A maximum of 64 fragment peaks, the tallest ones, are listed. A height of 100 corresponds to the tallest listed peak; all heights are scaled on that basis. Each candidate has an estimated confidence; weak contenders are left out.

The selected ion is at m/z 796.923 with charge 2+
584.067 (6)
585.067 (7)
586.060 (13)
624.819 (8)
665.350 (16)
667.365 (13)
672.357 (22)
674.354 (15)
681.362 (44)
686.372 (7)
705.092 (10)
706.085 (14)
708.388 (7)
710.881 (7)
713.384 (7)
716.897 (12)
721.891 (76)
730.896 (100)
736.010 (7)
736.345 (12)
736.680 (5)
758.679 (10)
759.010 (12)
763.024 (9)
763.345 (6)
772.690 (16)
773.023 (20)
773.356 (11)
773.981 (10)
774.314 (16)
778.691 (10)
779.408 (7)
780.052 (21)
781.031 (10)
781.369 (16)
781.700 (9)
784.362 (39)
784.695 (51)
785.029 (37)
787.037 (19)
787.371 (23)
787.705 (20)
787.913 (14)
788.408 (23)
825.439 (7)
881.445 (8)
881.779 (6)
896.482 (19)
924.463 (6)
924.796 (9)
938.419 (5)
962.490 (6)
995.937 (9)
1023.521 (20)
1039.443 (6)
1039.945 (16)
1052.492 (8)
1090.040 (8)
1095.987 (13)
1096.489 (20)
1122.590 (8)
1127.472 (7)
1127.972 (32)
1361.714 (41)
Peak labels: 1023.521: y9; 1122.590: y10 +V; 710.881: y13 2+ +IGQ; 624.819: b12 2+; 1361.714: b13 +L; 681.362: b13 2+; 730.896: b14 2+ +V; 672.357: b13-H2O 2+; 721.891: b14-H2O 2+; 787.913: p-H2O 2+; 788.408: p-NH3 2+
ID: ATIGQVGNLQHELVN
Match probability: 0.60
Runners-up: anything else, probability 0.40
Neutral mass: 1591.831 Da

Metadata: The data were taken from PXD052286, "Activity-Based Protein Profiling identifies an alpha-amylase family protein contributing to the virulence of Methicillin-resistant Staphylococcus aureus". Sample origin: Staphylococcus aureus. Conditions of this sample: strain: USA300 JE2; material: cells; medium: tryptic soy agar with 100 mM MgCl2; time: 24 h growth; extract: streptavidin enrichment of probe-labelled proteins. Digest: trypsin. The spectra come from LTQ Orbitrap, and fragmentation was by CID.